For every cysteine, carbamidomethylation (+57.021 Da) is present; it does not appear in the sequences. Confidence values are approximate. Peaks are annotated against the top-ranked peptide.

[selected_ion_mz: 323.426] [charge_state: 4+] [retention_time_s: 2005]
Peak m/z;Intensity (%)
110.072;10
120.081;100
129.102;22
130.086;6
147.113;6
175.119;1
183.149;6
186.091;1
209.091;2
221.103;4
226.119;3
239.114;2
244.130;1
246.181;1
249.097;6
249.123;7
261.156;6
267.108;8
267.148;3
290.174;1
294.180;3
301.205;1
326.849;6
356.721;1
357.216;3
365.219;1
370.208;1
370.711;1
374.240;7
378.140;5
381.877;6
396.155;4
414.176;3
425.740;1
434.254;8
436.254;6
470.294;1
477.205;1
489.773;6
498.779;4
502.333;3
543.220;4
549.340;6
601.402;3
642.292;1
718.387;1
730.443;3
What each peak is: 120.081 -> F immonium; 129.102 -> y1-H2O; 110.072 -> H immonium; 267.108 -> int. EH; 434.254 -> y7^2; 374.240 -> y3; 147.113 -> y1; 489.773 -> y8-H2O^2; 130.086 -> y1-NH3; 249.097 -> int. EH-H2O; 381.877 -> y9^3; 261.156 -> y2; 543.220 -> int. FEHE; 498.779 -> y8^2; 601.402 -> y5; 414.176 -> int. FEH; 730.443 -> y6; 357.216 -> y3-NH3; 267.148 -> a2; 502.333 -> y4; 239.114 -> int. EH-CO; 244.130 -> y2-NH3; 356.721 -> y6-H2O^2; 301.205 -> y5^2; 470.294 -> int. EVKL; 425.740 -> y7-NH3^2
Suggested sequence: FFEHEVKLNK [confident, 99%]
PTMs: none | Formula: C61H91N15O16 | Monoisotopic mass: 1289.6768 Da | Cleavages seen: 9 of 9 | Protein's organism: Homo sapiens | Observed mass: 1289.675 Da | Residues whose order the peaks leave open: none

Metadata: Species of origin: Homo sapiens. Protease for the digest: trypsin. Peptide fragmentation: HCD.